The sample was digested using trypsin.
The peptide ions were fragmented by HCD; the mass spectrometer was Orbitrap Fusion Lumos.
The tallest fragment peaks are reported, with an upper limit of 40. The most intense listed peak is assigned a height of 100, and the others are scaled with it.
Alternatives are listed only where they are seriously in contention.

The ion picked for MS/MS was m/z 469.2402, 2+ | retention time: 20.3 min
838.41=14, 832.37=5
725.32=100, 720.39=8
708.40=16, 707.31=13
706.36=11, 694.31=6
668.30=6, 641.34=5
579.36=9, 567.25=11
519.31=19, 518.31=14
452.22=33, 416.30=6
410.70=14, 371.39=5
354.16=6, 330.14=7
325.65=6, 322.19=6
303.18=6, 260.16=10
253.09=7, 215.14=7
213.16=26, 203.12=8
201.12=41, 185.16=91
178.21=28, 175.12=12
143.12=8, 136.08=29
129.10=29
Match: VLGTDGYGR
ID confidence: 0.99
Mods: none
Mass error: -0.7 ppm
Explained intensity: 58%
Bond coverage: 6 of 8
Measured neutral mass: 936.466 Da
Assigned peaks:
y7 725.32
a2 185.16
y4 452.22
Imm-Y 136.08
b2 213.16
y8 838.41
y8-H2O 2+ 410.70
y7-H2O 707.31
y1 175.12
y5 567.25
y6-H2O 2+ 325.65
y6 668.30
y7-H2O 2+ 354.16